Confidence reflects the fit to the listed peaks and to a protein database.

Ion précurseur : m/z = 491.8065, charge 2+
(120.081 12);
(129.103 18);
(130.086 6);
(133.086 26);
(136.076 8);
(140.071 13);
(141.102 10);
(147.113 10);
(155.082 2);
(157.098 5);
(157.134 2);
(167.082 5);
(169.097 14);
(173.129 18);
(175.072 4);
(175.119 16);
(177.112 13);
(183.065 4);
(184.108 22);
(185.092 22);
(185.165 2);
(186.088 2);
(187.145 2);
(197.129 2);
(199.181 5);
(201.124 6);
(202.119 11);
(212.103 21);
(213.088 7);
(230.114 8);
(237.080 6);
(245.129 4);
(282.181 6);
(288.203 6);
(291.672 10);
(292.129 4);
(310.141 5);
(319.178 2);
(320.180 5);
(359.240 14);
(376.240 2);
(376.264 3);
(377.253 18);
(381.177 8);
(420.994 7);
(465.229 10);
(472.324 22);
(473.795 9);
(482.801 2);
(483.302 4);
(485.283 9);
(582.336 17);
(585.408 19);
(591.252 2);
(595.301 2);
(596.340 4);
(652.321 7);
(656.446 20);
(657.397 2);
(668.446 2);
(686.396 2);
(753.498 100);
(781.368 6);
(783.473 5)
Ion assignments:
175.12	y1 +R
288.20	y2 +L
359.24	y3 +A
472.32	y4 +I
585.41	y5 +L
656.45	y6 +A
753.50	y7 +P
377.25	y7++
230.11	b2 +QT
212.10	b2-H2O
213.09	b2-NH3
310.14	b3-NH3
381.18	b4-NH3
202.12	a2
482.80	precursor-H2O++
141.10	PA-CO internal
169.10	PA internal
282.18	PAL internal
Top candidate: QTPALIALR
Confidence in the match: 0.99
Chemical formula: C44H79N13O12
Calculated monoisotopic mass: 981.5971 Da
Precursor error: +1.4 ppm
Intensity explained: 48%
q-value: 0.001
Residues the ladder does not order: Q1-T2

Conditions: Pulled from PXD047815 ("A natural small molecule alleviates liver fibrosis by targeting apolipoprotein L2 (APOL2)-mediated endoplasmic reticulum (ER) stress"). The sample is from Homo sapiens. Nondenaturing lysis with protease/phosphatase inhibitors; anti-APOL2 immunoprecipitation with Protein A/G magnetic beads (IgG control); elution, 10% SDS-PAGE, in-gel digestion; LC-MS/MS on Q Exactive. Conditions of this sample: strain: LX-2; material: cell lysate; treatment: TGF-β1. Cleaved with trypsin. How were the spectra acquired? On Q Exactive, using HCD.